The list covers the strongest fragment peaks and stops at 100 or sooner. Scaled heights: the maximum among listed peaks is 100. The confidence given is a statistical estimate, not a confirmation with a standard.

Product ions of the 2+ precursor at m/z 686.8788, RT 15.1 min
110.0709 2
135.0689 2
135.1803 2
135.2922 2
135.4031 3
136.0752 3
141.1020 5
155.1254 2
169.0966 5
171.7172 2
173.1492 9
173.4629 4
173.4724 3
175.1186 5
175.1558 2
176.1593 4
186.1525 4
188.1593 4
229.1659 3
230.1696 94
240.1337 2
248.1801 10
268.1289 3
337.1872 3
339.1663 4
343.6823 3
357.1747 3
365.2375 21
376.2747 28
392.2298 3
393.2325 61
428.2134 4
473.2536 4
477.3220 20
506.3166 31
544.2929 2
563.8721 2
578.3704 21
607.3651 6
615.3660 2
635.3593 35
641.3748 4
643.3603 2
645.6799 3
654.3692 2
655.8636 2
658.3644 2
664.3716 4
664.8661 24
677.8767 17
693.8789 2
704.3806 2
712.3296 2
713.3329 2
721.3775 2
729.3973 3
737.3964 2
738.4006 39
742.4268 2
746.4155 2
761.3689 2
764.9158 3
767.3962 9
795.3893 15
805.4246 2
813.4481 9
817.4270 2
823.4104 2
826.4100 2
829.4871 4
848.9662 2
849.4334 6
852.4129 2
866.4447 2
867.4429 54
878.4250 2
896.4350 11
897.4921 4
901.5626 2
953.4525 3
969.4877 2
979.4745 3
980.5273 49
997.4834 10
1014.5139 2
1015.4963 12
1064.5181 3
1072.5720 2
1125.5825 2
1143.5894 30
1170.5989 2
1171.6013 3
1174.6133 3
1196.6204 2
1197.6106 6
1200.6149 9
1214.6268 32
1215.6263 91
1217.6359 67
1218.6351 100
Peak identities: tag ion = 230.1696, b1 = 393.2325, y5 = 867.4429, y6 = 980.5273, y4 = 738.4006, b3 = 635.3593, b2 = 506.3166, y1 = 376.2747, y3 = 578.3704, a1 = 365.2375, y2 = 477.3220, precursor-18^2+ = 677.8767, b4 = 795.3893, b5 = 896.4350, b6 = 997.4834, a4 = 767.3962, y5-18 = 849.4334, a3 = 607.3651, b6-18 = 979.4745, Y immonium = 136.0752, y4-17 = 721.3775, a6 = 969.4877, b5-18 = 878.4250
Best match: [TMT6plex]-YIEC[Carbamidomethyl]TTK[TMT6plex], probability 0.99
Modified residues: a TMT 6/10/11-plex tag on the N-terminus, carbamidomethylation on C4 and a TMT 6/10/11-plex tag on K7 | Elemental formula: C55[13C]8H103N11[15N]2O18S | Precursor mass error: -3.2 ppm | Share of listed intensity explained: 49% | Cleavages seen: 6 of 6 | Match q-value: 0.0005 | Source protein: Elongation factor 1-alpha (CTHT_0042620, G0SAK6) | Position in protein: 449-455 | Species: Chaetomium thermophilum

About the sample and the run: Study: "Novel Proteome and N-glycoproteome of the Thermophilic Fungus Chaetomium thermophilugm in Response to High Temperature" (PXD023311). Sample origin: Thermochaetoides thermophila. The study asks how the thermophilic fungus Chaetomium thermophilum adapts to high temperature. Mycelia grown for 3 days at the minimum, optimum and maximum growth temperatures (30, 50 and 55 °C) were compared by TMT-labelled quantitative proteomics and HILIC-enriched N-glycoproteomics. Sample details: strain: CGMCC 3.17990; material: mycelium; medium: CCM medium; time: 3 days growth; temperature: 30, 50 and 55 °C mixed in one TMT set; fraction: 2. The digest was prepared with trypsin. Spectra were acquired by HCD fragmentation; the instrument was Q Exactive Plus.